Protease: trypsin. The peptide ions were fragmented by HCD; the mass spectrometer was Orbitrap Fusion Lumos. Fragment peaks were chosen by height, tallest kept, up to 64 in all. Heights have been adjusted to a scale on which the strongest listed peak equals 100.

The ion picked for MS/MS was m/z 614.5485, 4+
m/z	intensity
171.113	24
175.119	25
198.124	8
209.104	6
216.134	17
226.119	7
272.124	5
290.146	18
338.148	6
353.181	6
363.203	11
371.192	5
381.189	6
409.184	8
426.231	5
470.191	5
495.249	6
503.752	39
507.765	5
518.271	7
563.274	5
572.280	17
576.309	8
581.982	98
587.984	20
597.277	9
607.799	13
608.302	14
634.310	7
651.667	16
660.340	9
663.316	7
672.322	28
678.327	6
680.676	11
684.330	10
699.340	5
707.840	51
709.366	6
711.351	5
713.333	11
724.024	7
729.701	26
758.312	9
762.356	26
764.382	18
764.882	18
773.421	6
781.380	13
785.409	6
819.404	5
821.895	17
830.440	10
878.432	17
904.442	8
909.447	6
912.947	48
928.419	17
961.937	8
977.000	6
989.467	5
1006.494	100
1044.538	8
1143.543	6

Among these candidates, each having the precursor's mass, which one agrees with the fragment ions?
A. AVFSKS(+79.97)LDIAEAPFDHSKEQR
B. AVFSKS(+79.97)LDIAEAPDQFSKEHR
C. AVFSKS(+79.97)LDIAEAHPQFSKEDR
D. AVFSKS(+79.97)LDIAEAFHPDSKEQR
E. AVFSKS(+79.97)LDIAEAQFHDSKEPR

(C)
Matched b and y ions per candidate: 15 for A, 15 for B, 21 for C, 15 for D and 16 for E.

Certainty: 0.95
Fragment assignments:
y8+: 1006.49
y12++: 707.84
y16-H3PO4++: 912.95
y8++: 503.75
y11++: 672.32
y19+++: 762.36
y1+: 175.12
b2+: 171.11
y13++ M+1: 764.88
y2+: 290.15
y13++: 764.38
b8+: 928.42
y15++: 878.43
y14++: 821.90
y9++: 572.28
int(SK): 216.13
y10++ M+1: 608.30
y10++: 607.80
y6+: 781.38
y18+++: 713.33
int(FSK): 363.20
b8-H3PO4+: 830.44
y17+++: 684.33
y16++: 961.94
int(PQ-CO): 198.12
int(KS(+79.97)L): 409.18
y11-H2O++: 663.32
int(PQ): 226.12
y5+: 634.31
y17-H3PO4++: 977.00
y9+: 1143.54
y7+: 909.45
int(AH): 209.10
int(EAH): 338.15
y8-NH3+: 989.47
int(AEA): 272.12
y9-H2O++: 563.27